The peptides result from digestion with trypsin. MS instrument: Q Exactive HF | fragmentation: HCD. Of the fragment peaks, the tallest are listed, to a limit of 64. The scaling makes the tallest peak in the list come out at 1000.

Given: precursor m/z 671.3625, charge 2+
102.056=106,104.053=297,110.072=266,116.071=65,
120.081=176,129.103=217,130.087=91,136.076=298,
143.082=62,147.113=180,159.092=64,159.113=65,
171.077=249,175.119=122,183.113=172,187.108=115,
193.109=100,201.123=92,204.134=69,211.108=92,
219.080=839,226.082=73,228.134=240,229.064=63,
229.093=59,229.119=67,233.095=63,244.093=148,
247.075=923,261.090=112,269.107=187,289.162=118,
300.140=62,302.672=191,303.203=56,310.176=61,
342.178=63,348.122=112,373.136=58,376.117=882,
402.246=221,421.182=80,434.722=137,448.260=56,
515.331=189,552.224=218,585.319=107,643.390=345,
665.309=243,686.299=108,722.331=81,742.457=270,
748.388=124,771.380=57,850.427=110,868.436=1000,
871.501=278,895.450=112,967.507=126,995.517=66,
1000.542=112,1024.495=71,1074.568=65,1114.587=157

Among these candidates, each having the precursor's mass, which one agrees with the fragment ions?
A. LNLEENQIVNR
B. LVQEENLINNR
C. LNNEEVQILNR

Answer: C
The b and y ions that match come to 4 for A, 2 for B and 11 for C.

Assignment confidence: 99%
Matched peaks:
102.056,imm(E)
175.119,y1
211.108,b2-NH3
228.134,b2
289.162,y2
342.178,b3
402.246,y3
515.331,y4
643.390,y5
742.457,y6
871.501,y7
1000.542,y8
1114.587,y9